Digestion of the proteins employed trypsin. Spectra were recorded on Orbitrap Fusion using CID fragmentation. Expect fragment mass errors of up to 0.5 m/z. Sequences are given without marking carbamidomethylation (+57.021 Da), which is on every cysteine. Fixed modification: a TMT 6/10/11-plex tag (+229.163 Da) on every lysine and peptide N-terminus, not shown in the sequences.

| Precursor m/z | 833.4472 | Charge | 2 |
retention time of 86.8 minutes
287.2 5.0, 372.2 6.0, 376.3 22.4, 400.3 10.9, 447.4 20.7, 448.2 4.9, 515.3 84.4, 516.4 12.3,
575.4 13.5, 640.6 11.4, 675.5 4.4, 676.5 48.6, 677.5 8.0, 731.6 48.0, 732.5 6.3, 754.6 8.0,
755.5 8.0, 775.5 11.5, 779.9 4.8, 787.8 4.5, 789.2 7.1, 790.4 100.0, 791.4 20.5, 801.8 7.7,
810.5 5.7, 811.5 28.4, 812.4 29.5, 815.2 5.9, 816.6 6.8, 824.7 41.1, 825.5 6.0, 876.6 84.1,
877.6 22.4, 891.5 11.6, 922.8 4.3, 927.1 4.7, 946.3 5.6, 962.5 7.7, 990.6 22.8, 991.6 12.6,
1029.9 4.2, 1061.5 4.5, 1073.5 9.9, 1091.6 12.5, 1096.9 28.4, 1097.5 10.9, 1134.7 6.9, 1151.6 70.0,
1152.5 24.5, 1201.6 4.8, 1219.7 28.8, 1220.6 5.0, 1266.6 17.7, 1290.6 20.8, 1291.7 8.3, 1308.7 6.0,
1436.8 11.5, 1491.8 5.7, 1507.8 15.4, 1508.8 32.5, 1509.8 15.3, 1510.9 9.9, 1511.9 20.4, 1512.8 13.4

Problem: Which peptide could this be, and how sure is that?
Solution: GLDCDTVTQAK (confidence 99%)

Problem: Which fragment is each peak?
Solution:
ion	m/z
b1	287.2
a2	372.2
y1	376.3
b2	400.3
y2	447.4
y2 13C	448.2
b3	515.3
b3 13C	516.4
y3	575.4
b4	675.5
y4	676.5
y4 13C	677.5
y5	775.5
b5	790.4
b5 13C	791.4
precursor-18^2	824.7
y6	876.6
y6 13C	877.6
b6	891.5
a7	962.5
b7	990.6
y7	991.6
b8-18	1073.5
b8	1091.6
y8-17	1134.7
y8	1151.6
y8 13C	1152.5
b9-18	1201.6
b9	1219.7
b9 13C	1220.6
y9	1266.6
b10	1290.6
b10 13C	1291.7

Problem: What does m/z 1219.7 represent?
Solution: The peak at m/z 1219.7 belongs to b9, i.e. the first 9 residues (GLDCDTVTQ), charge 1+.

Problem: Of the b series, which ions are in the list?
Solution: b1, b2, b3, b4, b5, b6, b7, b8, b9 and b10.

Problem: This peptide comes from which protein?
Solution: Plexin-A1 (PLXNA1, Q9UIW2), residues 1522 to 1532.